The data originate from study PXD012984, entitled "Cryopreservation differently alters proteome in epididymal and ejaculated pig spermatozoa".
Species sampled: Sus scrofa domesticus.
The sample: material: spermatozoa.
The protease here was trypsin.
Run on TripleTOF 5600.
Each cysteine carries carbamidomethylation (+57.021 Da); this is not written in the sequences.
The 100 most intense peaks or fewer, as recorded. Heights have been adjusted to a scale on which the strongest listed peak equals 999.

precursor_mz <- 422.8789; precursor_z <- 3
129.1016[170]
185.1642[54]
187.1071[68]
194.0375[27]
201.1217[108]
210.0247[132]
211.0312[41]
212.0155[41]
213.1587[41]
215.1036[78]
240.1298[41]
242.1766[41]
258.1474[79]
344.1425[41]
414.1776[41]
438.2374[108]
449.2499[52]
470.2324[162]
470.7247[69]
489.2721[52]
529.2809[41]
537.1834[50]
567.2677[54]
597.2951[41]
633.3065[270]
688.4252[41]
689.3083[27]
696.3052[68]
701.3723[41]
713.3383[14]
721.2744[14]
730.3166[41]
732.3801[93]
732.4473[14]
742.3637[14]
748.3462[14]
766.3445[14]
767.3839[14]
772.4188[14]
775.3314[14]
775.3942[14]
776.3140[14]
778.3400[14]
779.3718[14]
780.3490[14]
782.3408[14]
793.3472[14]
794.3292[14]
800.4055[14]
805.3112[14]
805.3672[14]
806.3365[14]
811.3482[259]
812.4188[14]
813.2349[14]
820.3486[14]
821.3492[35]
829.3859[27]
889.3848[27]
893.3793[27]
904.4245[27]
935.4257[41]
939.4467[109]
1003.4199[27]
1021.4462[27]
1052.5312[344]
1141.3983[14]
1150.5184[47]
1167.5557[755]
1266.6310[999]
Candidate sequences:
- VDLKDEEYQK (0.99)
Mods: none; Monoisotopic mass: 1265.6139 Da; Precursor error: +0.7 ppm; Backbone bonds with an ion: 5 of 9; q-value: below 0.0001; Neutral mass: 1265.615 Da; Order not shown by the fragments: D5-E7, Y8-K10
Fragment ions:
- y3 +YQK, 438.2374
- y6 +DEE, 811.3482
- y7 +K, 939.4467
- y7++, 470.2324
- y8 +L, 1052.5312
- y9 +D, 1167.5557
- b2 +VD, 215.1036
- b7, 829.3859
- y1-H2O, 129.1016
- y2-NH3, 258.1474
- y6-H2O, 793.3472
- y6-NH3, 794.3292
- y9-NH3, 1150.5184
- a2, 187.1071
- p, 1266.6310
- DEEY internal, 537.1834